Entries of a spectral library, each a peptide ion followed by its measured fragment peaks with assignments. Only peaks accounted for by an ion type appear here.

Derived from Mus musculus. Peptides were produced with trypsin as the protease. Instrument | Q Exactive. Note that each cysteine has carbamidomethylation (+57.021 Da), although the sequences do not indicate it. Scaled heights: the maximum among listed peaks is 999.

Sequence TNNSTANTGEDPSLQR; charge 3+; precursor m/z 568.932
[141.066:40] = internal-TG-H2O
[158.092:29] = y1-NH3
[159.076:98] = internal-TG
[173.129:42] = internal-SL-CO
[174.087:19] = internal-NS-CO
[175.119:269] = y1
[184.072:26] = internal-NS-H2O
[185.092:75] = internal-PS
[187.072:181] = internal-GE
[188.104:18] = a2
[198.088:35] = b2-H2O
[199.072:72] = b2-NH3
[201.124:135] = internal-SL
[202.083:258] = internal-NS
[216.098:193] = b2
[286.151:24] = y2-NH3
[300.677:258] = y5++
[303.177:102] = y2
[330.142:40] = b3
[416.261:109] = y3
[503.294:224] = y4
[582.335:29] = y5-H2O
[583.324:29] = y5-NH3
[600.347:999] = y5
[715.376:118] = y6
[844.416:29] = y7
[901.440:79] = y8
How sure: 0.99

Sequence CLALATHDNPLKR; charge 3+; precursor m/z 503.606
[110.072:396] = immonium H
[133.043:297] = a1
[145.097:30] = internal-AT-CO
[157.134:216] = internal-LA-CO
[158.093:42] = y1-NH3
[173.093:41] = internal-AT
[175.119:399] = y1
[185.129:199] = internal-LA
[239.114:68] = internal-TH
[246.127:999] = a2
[253.094:53] = internal-HD
[256.167:45] = internal-ALA
[274.123:150] = b2
[286.188:13] = y2-NH3
[303.216:43] = y2
[345.159:148] = b3
[354.142:29] = internal-THD
[367.135:13] = internal-HDN
[425.177:27] = internal-ATHD
[440.245:252] = y7++
[490.768:174] = y8++
[497.932:13] = parent-NH3+++
[513.351:132] = y4
[526.288:144] = y9++
[573.824:24] = y10-H2O++
[574.322:28] = y10-H2O++ 13C
[582.830:126] = y10++
[609.840:39] = y11-NH3++
[618.347:308] = y11++
[627.395:213] = y5
[674.886:48] = y12++
[725.395:14] = y6-NH3
[742.421:239] = y6
[879.479:137] = y7
[980.523:70] = y8
[1051.561:74] = y9
How sure: 0.99

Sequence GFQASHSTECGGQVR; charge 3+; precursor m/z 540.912
[112.087:15] = immonium R-NH3
[120.081:747] = immonium F
[133.043:83] = immonium C(cam)
[158.093:30] = y1-NH3
[175.119:261] = y1
[177.103:999] = a2
[197.104:30] = internal-SH-CO
[200.103:23] = internal-QA
[205.097:152] = b2
[225.099:191] = internal-SH
[243.109:36] = internal-GGQ
[257.161:33] = y2-NH3
[274.188:80] = y2
[296.135:49] = internal-ASH
[312.131:21] = internal-SHS
[333.156:23] = b3
[459.270:27] = y4
[516.289:370] = y5
[556.749:69] = y10-H2O++
[565.754:124] = y10++
[600.270:34] = y11-H2O++
[609.269:36] = y11++
[644.790:90] = y12++
[676.320:341] = y6
[699.816:153] = y13-H2O++
[700.307:179] = y13-NH3++
[700.810:185] = y13-NH3++ 13C
[805.362:158] = y7
[906.412:201] = y8
[993.444:436] = y9
How sure: 0.99